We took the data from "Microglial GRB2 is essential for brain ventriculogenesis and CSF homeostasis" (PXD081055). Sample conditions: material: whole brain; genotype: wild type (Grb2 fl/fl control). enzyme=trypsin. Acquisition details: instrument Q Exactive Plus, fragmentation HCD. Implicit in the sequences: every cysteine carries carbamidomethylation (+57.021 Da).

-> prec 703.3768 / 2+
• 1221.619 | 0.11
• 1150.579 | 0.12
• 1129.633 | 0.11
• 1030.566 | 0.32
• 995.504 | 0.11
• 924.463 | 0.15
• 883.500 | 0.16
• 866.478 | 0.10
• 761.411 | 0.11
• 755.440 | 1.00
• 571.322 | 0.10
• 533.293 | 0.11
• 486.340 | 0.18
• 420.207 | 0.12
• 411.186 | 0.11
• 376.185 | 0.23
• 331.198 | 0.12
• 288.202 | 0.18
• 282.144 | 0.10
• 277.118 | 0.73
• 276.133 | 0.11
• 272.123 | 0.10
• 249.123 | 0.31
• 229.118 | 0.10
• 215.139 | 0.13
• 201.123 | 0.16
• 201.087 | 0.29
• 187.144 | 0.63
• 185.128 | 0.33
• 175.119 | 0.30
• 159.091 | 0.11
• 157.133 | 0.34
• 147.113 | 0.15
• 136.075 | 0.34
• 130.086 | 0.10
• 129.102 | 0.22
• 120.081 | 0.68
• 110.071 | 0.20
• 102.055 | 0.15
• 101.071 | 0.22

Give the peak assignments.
{"175.119": "y1 +R", "486.340": "y4 +LVV", "755.440": "y7 +PGD", "883.500": "y8 +Q", "1030.566": "y9 +F", "1129.633": "y10 +V", "277.118": "b2 +FE", "376.185": "b3 +V", "866.478": "y8-NH3", "249.123": "a2", "201.123": "int(EV-CO)", "229.118": "int(EV)", "276.133": "int(FQ)", "101.071": "Q immonium", "102.055": "E immonium", "120.081": "F immonium"}

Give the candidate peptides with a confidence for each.
FEVFQPGDLVVR [confident, 99%]

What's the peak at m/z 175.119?
m/z 175.119 is due to y1, that is, the last residue (R), charge 1+.

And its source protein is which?
Potassium/sodium hyperpolarization-activated cyclic nucleotide-gated channel 3 (Hcn3, O88705), residues 445 to 456.